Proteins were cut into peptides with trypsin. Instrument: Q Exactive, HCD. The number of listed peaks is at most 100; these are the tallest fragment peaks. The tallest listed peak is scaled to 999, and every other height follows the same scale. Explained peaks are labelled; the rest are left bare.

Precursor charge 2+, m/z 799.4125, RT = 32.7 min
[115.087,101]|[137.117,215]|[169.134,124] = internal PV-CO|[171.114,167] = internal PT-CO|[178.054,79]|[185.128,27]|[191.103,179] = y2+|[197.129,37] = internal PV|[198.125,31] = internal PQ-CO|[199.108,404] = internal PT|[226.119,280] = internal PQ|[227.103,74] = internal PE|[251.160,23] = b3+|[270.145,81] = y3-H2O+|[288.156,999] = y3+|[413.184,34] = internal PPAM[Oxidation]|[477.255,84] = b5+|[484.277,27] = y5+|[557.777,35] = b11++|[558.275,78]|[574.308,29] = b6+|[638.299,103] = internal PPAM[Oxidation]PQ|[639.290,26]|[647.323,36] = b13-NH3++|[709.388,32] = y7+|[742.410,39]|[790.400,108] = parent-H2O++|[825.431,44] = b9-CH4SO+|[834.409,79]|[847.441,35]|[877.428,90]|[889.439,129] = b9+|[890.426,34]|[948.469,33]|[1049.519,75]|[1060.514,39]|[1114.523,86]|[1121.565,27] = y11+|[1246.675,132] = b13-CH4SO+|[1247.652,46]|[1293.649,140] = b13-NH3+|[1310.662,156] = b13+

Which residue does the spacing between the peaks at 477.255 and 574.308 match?
Observed 97.053, residue mass 97.053, matched to proline (P).

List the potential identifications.
GGK[Label:13C(6)15N(2)]PEPPAM[Oxidation]PQPVPTA [almost certain]

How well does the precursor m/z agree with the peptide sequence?
Theoretical m/z = 799.4103, thus error = +2.7 ppm.

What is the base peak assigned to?
Ion: y3+. m/z: 288.156. Corresponds to the last 3 residues (PTA), charge 1+.